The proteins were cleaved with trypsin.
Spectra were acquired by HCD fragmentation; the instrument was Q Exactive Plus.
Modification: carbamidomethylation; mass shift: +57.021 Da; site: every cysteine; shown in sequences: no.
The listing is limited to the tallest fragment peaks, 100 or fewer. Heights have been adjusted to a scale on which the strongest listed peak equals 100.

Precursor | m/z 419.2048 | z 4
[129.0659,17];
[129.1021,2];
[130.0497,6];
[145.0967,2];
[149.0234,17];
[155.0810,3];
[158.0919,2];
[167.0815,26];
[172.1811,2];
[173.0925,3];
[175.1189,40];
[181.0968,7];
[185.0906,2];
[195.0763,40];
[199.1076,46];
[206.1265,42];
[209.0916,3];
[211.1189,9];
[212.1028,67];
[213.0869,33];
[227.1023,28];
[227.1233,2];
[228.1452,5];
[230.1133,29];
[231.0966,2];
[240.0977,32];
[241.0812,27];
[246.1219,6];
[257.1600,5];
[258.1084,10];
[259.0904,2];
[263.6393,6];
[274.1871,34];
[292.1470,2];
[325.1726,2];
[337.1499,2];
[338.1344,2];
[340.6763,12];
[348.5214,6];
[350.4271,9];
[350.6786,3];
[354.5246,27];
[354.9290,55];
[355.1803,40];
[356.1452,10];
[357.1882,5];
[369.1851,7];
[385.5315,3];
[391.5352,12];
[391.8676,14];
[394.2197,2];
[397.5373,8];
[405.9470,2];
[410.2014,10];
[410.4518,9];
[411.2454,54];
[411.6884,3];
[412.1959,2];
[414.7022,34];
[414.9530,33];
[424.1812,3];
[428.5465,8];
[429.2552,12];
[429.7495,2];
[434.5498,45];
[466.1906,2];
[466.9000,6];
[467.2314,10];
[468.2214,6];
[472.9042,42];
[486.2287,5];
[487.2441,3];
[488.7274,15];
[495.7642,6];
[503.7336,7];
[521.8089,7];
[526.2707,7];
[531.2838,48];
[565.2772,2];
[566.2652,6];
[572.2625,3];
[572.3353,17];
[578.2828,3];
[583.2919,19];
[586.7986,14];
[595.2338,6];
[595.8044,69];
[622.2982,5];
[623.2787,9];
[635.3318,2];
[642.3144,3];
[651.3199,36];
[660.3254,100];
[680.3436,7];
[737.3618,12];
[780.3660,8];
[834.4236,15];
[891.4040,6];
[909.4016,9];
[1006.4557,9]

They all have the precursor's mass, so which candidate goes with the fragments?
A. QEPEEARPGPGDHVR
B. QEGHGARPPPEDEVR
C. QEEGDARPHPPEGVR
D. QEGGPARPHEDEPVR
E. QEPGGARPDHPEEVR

Answer: A
Number of matched b and y ions: 21 for A, 7 for B, 4 for C, 5 for D and 5 for E.

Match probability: 0.99
Labelled peaks: y1 = 175.1189; y2 = 274.1871; y3 = 411.2454; y3^2+ = 206.1265; y4 = 526.2707; y4^2+ = 263.6393; y5 = 583.2919; y5^2+ = 292.1470; y6 = 680.3436; y6^2+ = 340.6763; y7 = 737.3618; y7^2+ = 369.1851; y8 = 834.4236; y9^2+ = 495.7642; y10^2+ = 531.2838; y10^3+ = 354.5246; y11^2+ = 595.8044; y11^3+ = 397.5373; y12^2+ = 660.3254; y13^3+ = 472.9042; y13^4+ = 354.9290; b2 = 258.1084; y1-NH3 = 158.0919; y2-NH3 = 257.1600; y3-NH3 = 394.2197; y5-H2O = 565.2772; y5-NH3 = 566.2652; y11-H2O^2+ = 586.7986; y12-H2O^2+ = 651.3199; b2-H2O = 240.0977; b2-NH3 = 241.0812; b3-H2O = 337.1499; b3-NH3 = 338.1344; b4-H2O = 466.1906; b5-H2O = 595.2338; b7-H2O^2+ = 411.6884; b9-H2O^2+ = 488.7274; b12-H2O^2+ = 623.2787; a2 = 230.1133; prec-H2O^4+ = 414.7022; prec-NH3^4+ = 414.9530; int. PG = 155.0810; int. EP-CO = 199.1076; int. EP-H2O = 209.0916; int. GPG = 212.1028; int. EP = 227.1023; int. AR = 228.1452; int. EE-CO = 231.0966; int. EE = 259.0904; int. EPE = 356.1452; int. EAR = 357.1882; int. PGPGD = 424.1812; int. EEAR = 486.2287; y13^4+ 13C = 355.1803